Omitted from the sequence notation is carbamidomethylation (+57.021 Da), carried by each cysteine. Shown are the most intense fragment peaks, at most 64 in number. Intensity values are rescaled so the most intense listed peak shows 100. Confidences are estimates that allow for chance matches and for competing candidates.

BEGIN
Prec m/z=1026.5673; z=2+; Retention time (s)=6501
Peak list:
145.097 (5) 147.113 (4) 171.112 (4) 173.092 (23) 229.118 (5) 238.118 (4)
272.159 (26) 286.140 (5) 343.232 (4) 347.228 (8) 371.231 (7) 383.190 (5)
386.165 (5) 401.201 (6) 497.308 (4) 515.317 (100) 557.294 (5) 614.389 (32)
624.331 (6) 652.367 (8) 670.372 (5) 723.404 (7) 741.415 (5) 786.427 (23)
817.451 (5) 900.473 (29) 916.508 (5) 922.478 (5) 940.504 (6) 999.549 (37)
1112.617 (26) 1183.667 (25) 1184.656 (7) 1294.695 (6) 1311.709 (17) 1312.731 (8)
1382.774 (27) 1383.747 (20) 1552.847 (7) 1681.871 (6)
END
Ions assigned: 147.113 y1, 347.228 y3, 515.317 y5, 614.389 y6, 786.427 y8, 900.473 y9, 999.549 y10, 1112.617 y11, 1183.667 y12, 1311.709 y13, 1382.774 y14, 1552.847 y16, 173.092 b2, 272.159 b3, 371.231 b4, 557.294 b6, 670.372 b7, 741.415 b8, 940.504 b10, 497.308 y5-H2O, 1294.695 y13-NH3, 652.367 b7-H2O, 723.404 b8-H2O, 145.097 a2, 343.232 a4, 171.112 int(AV), 229.118 int(VE), 286.140 int(VEG), 383.190 int(DVPA), 386.165 int(VNGD)
Peptide call: TAVVEGLAQAIVNGDVPASIK (99%)
Cleavages seen: 16 of 20
Observed mass: 2051.120 Da

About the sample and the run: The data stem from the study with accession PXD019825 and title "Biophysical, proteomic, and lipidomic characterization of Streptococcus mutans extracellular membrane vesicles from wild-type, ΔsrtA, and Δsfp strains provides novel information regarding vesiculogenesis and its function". Source species: Streptococcus mutans serotype C. Experimental condition: material: cytoplasmic membrane; medium: Terleckyj defined medium; genotype: srtA deletion. The digestion used trypsin. The instrument was Q Exactive HF.